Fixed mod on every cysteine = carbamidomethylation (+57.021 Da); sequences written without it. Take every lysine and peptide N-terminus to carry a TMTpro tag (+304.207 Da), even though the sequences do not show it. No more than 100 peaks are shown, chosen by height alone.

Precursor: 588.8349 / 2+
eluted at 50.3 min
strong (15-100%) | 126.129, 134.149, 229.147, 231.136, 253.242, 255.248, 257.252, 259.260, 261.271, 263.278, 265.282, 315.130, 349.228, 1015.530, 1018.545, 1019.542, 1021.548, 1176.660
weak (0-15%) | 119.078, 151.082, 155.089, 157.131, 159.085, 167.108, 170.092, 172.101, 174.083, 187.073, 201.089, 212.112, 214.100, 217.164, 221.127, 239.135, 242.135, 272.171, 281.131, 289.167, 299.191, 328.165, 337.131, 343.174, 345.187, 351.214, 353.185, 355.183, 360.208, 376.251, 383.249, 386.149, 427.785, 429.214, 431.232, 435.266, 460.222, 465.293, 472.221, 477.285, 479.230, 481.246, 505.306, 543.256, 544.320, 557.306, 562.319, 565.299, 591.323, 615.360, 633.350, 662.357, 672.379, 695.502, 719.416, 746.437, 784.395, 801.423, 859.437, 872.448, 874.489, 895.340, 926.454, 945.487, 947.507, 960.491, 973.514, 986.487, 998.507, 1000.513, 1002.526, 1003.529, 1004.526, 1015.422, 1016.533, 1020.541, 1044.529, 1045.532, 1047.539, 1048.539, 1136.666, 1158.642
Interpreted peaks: 126.129: tag reporter, 134.149: tag reporter, 343.174: y4-NH3, 376.251: b1, 431.232: y5, 544.320: y6, 562.319: b3, 615.360: y7, 633.350: b4, 672.379: y8, 746.437: b5, 784.395: y9-NH3, 801.423: y9, 874.489: b7, 1176.660: parent
Likeliest peptide: AEGAIAGAGR
Assignment confidence: 0.90
Theoretical neutral mass: 1175.6583 Da
Precursor error: -2.6 ppm
Backbone bonds with an ion: 6 of 9
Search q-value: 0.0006
Observed mass: 1175.655 Da

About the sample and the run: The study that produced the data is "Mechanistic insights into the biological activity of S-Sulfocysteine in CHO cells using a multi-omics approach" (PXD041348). Species of origin: Cricetulus griseus. Experimental condition: run type: fraction series; strain: CHO-K1 GS; material: cells; extract: tryptic peptides, high pH reversed-phase fraction; fraction: fraction 1. The digest was prepared with trypsin. Source instrument: timsTOF Pro.